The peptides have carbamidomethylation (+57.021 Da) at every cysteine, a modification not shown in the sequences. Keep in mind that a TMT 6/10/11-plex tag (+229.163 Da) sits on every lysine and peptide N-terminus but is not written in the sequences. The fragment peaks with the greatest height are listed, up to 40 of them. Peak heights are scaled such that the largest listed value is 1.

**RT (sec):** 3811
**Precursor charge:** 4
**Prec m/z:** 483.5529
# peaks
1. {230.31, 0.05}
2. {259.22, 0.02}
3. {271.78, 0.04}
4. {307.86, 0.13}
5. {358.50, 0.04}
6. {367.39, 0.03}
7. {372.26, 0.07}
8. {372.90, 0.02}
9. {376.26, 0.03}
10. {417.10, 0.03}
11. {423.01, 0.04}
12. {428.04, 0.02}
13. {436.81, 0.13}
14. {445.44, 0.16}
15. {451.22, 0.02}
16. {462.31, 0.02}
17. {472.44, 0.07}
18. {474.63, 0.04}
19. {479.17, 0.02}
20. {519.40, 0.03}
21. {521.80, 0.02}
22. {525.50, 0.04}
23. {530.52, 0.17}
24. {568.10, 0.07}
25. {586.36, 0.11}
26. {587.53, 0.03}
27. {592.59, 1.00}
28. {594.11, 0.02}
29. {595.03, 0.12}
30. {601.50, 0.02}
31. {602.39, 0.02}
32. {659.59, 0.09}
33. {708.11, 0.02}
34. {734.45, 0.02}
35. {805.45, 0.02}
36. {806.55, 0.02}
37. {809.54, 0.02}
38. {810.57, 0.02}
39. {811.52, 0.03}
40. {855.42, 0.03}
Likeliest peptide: LRDEEVAGVKK
Confidence in the match: confident
Formula: C77[13C]12H154N19[15N]3O24
Calculated monoisotopic mass: 1930.1820 Da
Precursor mass error: +0.3 ppm
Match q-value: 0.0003
Taxon: Paratrimastix pyriformis
Neutral mass: 1930.182 Da
Peak assignments: {"y6^2 or y10^3": 530.52, "y4^2": 445.44, "b5^2": 436.81, "b3^2": 307.86, "y7^2": 595.03, "y8^2": 659.59, "b4^2": 372.26, "y1": 376.26}

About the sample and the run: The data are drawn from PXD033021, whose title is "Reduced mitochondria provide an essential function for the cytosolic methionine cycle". Species: Paratrimastix pyriformis. The proteins were cleaved with trypsin. Which instrument and fragmentation? Orbitrap Fusion and CID. Expect fragment mass errors of up to 0.5 m/z.